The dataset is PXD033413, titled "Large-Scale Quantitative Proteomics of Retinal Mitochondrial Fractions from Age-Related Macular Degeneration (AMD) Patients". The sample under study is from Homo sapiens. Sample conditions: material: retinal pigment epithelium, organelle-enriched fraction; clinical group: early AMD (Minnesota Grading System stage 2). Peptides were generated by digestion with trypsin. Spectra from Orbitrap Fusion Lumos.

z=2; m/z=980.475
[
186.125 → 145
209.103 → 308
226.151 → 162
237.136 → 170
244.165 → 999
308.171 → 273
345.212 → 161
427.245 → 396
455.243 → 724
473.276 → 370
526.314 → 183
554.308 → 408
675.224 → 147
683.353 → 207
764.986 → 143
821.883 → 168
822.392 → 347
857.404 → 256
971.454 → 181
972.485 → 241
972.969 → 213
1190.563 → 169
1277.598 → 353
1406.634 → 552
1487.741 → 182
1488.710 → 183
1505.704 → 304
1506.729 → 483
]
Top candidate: FVAHVESTC(cam)LLDDAGTPK (firm)
Modifications: carbamidomethylation on C9
Calculated mass: 1958.9408 Da
Explained intensity: 74%
Cleavages seen: 9 of 17
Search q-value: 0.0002
Protein's organism: Homo sapiens
Neutral mass: 1958.935 Da
Order not fixed by the main ion series: F1-V2, T8-D13, A14-G15, P17-K18
Peaks accounted for: [(209.103, "internal AH"), (244.165, "y2"), (308.171, "internal VAH"), (345.212, "y3"), (427.245, "a4"), (455.243, "b4"), (473.276, "y5"), (526.314, "a5"), (554.308, "b5"), (683.353, "b6"), (821.883, "y15^2"), (857.404, "y16^2"), (971.454, "prec-H2O^2"), (1190.563, "y11"), (1277.598, "y12"), (1406.634, "y13"), (1488.710, "y14-NH3"), (1505.704, "y14")]